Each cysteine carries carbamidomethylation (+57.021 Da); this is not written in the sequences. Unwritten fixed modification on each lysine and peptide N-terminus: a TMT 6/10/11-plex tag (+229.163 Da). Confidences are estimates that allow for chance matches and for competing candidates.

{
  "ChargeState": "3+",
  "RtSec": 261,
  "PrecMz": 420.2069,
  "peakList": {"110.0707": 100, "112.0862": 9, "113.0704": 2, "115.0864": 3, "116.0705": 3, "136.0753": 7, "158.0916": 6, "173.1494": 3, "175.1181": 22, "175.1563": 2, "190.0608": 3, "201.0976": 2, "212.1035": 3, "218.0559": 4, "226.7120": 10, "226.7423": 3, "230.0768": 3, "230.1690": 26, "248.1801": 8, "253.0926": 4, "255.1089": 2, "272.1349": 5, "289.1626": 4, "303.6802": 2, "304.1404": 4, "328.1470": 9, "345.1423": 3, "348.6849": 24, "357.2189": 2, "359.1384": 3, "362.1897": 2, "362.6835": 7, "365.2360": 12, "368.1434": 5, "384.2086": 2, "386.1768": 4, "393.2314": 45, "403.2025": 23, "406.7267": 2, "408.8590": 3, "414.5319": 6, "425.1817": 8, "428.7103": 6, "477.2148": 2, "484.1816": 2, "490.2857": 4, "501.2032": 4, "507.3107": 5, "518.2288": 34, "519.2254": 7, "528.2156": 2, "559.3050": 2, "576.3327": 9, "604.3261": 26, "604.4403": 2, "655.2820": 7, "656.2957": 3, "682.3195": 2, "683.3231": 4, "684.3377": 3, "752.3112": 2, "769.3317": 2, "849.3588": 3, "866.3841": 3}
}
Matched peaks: 175.1181 (y1 +R), 289.1626 (y2 +N), 403.2025 (y3 +N), 518.2288 (y4 +D), 655.2820 (y5 +H), 328.1470 (y5^2), 769.3317 (y6 +N), 866.3841 (y7 +P), 393.2314 (b1 +Y), 490.2857 (b2 +P), 604.3261 (b3 +N), 428.7103 (b5^2 +HD), 158.0916 (y1-NH3), 272.1349 (y2-NH3), 386.1768 (y3-NH3), 501.2032 (y4-NH3), 752.3112 (y6-NH3), 849.3588 (y7-NH3), 425.1817 (y7-NH3^2), 362.1897 (b4-H2O^2), 362.6835 (b4-NH3^2), 477.2148 (b6-NH3^2), 365.2360 (a1), 576.3327 (a3), 414.5319 (precursor-NH3^3), 212.1035 (internal PN), 230.0768 (internal DN), 253.0926 (internal HD), 110.0707 (imm. H), 112.0862 (imm. R-NH3), 136.0753 (imm. Y), 230.1690 (cleaved tag), 519.2254 (y4 iso1), 656.2957 (y5 iso1)
Ranked matches:
- YPNHDNNR	99%
Modified residues: only the fixed ones | Calculated mass: 1257.6053 Da | Explained intensity: 78% | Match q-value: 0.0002 | Order not fixed by the main ion series: none

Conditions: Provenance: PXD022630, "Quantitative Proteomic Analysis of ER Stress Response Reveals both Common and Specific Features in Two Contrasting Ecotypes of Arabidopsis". Sample from Arabidopsis thaliana. The sample: material: whole seedlings. The sample was digested using trypsin. Fragmentation: HCD; instrument: Q Exactive.